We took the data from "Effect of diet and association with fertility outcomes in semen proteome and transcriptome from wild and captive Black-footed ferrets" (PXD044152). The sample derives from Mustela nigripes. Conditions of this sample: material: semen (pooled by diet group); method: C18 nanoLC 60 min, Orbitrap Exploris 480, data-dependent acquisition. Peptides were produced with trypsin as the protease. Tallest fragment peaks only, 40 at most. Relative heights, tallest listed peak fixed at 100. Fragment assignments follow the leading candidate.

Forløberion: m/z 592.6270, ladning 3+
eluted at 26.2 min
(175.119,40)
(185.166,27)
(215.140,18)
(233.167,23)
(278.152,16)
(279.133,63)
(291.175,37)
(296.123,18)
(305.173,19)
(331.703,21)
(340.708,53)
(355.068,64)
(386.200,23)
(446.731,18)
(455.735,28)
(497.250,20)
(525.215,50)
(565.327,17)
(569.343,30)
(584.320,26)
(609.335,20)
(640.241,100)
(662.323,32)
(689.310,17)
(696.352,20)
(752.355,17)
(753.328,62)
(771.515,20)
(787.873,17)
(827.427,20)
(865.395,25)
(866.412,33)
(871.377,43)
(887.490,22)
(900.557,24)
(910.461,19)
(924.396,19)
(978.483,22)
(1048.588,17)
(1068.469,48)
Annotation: 640.241: y5 | 753.328: y6 | 525.215: y4 | 1068.469: y9 | 866.412: y7 | 455.735: b8²⁺ | 609.335: b5 | 910.461: b8 | 305.173: b5²⁺ | 446.731: b8-H2O²⁺ | 278.152: y2
First choice: HTKEIVSDLIDSC[Carbamidomethyl]MK [high, 99%]
PTMs: carbamidomethylation on C13; Precursor mass error: -0.1 ppm; Share of listed intensity explained: 34%; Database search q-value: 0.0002; Protein: A-kinase anchor protein 4 (AKAP4, A0A8U0MUB6); Location: 365-379; Neutral mass: 1774.859 Da; Stretches of unproven order: H1-I5, S7-D8, S12-C13, M14-K15